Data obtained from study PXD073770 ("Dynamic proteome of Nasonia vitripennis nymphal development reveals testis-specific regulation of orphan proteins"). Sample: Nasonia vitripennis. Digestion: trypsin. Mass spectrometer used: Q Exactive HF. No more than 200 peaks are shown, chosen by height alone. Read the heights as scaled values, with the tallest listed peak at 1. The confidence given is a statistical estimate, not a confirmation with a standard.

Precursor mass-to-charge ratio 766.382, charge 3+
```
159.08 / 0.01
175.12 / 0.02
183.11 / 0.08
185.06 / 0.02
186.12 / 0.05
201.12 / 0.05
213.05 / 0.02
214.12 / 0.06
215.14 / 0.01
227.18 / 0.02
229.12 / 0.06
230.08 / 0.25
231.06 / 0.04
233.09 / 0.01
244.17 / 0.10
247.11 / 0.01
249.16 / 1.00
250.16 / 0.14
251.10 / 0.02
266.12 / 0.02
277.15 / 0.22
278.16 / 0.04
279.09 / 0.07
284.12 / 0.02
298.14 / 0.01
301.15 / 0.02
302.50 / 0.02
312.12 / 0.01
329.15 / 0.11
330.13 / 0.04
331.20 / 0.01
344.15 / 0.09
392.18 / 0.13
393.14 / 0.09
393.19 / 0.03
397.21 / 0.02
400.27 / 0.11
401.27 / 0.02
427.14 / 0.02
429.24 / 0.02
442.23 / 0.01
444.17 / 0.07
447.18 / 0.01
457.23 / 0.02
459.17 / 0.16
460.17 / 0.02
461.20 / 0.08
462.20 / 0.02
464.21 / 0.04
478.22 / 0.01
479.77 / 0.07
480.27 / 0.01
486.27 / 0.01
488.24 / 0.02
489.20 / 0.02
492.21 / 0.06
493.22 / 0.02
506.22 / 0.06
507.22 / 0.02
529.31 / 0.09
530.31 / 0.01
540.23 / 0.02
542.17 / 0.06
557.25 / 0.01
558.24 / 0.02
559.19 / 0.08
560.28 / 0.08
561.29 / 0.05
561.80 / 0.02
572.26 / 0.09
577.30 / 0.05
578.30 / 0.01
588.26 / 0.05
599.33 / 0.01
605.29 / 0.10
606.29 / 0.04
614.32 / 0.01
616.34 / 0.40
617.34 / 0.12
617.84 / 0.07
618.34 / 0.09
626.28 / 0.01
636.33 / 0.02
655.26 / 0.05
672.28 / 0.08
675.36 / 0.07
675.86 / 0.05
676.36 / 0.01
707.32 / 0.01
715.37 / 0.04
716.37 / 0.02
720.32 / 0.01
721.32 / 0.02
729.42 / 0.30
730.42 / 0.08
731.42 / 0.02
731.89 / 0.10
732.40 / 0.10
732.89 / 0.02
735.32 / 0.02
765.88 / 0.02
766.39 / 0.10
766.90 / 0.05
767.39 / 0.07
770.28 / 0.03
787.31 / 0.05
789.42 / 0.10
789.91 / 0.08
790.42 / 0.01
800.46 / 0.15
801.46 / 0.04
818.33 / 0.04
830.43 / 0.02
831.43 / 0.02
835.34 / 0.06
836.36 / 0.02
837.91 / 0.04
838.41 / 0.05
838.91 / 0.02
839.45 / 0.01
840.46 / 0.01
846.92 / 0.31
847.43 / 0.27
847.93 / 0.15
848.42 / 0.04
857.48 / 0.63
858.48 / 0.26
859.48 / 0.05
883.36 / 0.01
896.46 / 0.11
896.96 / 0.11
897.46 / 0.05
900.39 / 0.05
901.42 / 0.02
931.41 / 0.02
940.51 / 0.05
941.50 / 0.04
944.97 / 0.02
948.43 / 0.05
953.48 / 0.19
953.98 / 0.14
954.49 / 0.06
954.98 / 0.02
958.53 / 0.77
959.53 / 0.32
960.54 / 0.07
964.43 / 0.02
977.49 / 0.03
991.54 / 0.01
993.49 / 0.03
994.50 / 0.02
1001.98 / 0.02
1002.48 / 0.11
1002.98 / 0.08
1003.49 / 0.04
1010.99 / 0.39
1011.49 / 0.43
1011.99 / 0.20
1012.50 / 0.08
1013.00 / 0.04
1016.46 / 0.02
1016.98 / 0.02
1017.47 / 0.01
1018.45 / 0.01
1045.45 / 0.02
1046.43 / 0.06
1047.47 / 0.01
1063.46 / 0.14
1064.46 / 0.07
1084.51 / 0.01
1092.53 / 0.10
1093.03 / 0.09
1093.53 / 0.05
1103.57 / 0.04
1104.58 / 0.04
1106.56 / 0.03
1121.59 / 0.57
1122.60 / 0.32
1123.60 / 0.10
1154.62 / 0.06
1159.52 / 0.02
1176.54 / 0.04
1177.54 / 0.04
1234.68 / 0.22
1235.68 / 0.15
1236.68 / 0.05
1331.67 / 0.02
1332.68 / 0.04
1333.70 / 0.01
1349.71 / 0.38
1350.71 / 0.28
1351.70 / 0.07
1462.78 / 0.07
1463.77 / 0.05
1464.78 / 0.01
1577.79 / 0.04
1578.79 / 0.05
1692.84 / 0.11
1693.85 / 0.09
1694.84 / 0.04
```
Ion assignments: 159.08 -> TG internal | 183.11 -> LS-H2O internal | 186.12 -> NV-CO internal | 201.12 -> LS internal | 214.12 -> NV internal | 229.12 -> DI internal | 230.08 -> DN internal | 231.06 -> DD internal | 244.17 -> y2 | 249.16 -> a2 | 250.16 -> a2+i | 251.10 -> YD-CO internal | 277.15 -> b2 | 278.16 -> b2+i | 279.09 -> YD internal | 329.15 -> DNV internal | 330.13 -> VDD internal | 344.15 -> DDI internal | 392.18 -> b3 | 393.19 -> b3+i | 400.27 -> y3 | 401.27 -> y3+i | 429.24 -> y8^2 | 444.17 -> DNVD internal | 457.23 -> DIDL internal | 459.17 -> DDID internal | 460.17 -> DDID internal+i | 479.77 -> y9^2 | 480.27 -> y9^2+i | 486.27 -> LSER internal | 489.20 -> b4-NH3 | 492.21 -> YDNV internal | 506.22 -> b4 | 529.31 -> y4 | 577.30 -> a5 | 578.30 -> a5+i | 588.26 -> b5-NH3 | 605.29 -> b5 | 606.29 -> b5+i | 616.34 -> y5 | 617.34 -> y5+i | 618.34 -> y5+2i | 675.36 -> y12^2 | 720.32 -> b6 | 729.42 -> y6 | 730.42 -> y6+i | 731.42 -> y6+2i | 731.89 -> y13^2 | 732.40 -> y13^2+i | 789.42 -> y14^2 | 800.46 -> y7 | 801.46 -> y7+i | 818.33 -> b7-NH3 | 835.34 -> b7 | 837.91 -> y15-H2O^2 | 838.41 -> y15-H2O^2+i | 838.91 -> y15-H2O^2+2i | 846.92 -> y15^2 | 847.43 -> y15^2+i | 847.93 -> y15^2+2i | 848.42 -> y15^2+3i | 857.48 -> y8 | 858.48 -> y8+i | 859.48 -> y8+2i | 896.46 -> y16^2 | 896.96 -> y16^2+i | 897.46 -> y16^2+2i | 931.41 -> b8-NH3 | 940.51 -> y9-H2O | 941.50 -> y9-NH3 | 944.97 -> y17-NH3^2 | 948.43 -> b8 | 953.48 -> y17^2 | 953.98 -> y17^2+i | 954.49 -> y17^2+2i | 954.98 -> y17^2+3i | 958.53 -> y9 | 959.53 -> y9+i | 960.54 -> y9+2i | 1001.98 -> y18-H2O^2 | 1002.48 -> y18-NH3^2 | 1002.98 -> y18-NH3^2+i | 1003.49 -> y18-NH3^2+2i | 1010.99 -> y18^2 | 1011.49 -> y18^2+i | 1011.99 -> y18^2+2i | 1012.50 -> y18^2+3i | 1045.45 -> b9-H2O | 1046.43 -> b9-NH3 | 1063.46 -> b9 | 1064.46 -> b9+i | 1092.53 -> y19^2 | 1093.03 -> y19^2+i | 1093.53 -> y19^2+2i | 1103.57 -> y10-H2O | 1104.58 -> y10-H2O+i | 1121.59 -> y10 | 1122.60 -> y10+i | 1123.60 -> y10+2i | 1159.52 -> b10-NH3 | 1176.54 -> b10 | 1177.54 -> b10+i | 1234.68 -> y11 | 1235.68 -> y11+i | 1236.68 -> y11+2i | 1332.68 -> y12-NH3 | 1349.71 -> y12 | 1350.71 -> y12+i | 1351.70 -> y12+2i | 1462.78 -> y13 | 1692.84 -> y15 | 1693.85 -> y15+i
Hits: {"LYDNVDDIDLYTGALSERPK": "99%"}
Elemental formula: C101H157N25O36
Monoisotopic mass: 2296.1223 Da
Order not shown by the fragments: P19-K20